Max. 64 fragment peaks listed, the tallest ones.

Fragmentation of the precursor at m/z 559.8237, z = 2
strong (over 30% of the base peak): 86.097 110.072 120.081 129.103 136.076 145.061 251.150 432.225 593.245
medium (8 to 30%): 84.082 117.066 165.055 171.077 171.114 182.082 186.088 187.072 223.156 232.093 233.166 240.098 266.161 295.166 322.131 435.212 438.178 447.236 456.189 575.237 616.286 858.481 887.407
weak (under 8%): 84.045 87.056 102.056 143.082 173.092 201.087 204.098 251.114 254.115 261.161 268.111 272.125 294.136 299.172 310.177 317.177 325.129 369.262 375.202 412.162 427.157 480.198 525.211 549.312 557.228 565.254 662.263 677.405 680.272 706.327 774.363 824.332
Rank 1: LFNAIIHKY
ID confidence: highly likely, 90%
Alternatives: none in contention
Precursor error: +4.0 ppm
Bonds covered: 5 of 8
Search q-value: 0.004
Protein: Dystonin (DST, Q03001)
Organism: Homo sapiens
Precursor neutral mass: 1117.633 Da
Annotation: 182.082 -> y1+; 310.177 -> y2+; 447.236 -> y3+; 858.481 -> y7+; 261.161 -> b2+; 375.202 -> b3+; 233.166 -> a2+; 299.172 -> internal NAI; 84.082 -> imm(K-NH3); 86.097 -> imm(L/I); 87.056 -> imm(N); 110.072 -> imm(H); 120.081 -> imm(F); 136.076 -> imm(Y)

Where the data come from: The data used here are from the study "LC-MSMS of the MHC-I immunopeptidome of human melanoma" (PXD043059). The sample under study is from Homo sapiens. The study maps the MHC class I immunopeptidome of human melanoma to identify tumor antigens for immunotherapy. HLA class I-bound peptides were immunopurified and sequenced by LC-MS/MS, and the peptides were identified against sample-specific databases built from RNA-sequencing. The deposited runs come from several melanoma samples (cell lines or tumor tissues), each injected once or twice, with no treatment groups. The sample: extract: MHC class I immunoprecipitated peptides. The peptides went into the measurement without being digested by a protease. The instrument used was orbitrap.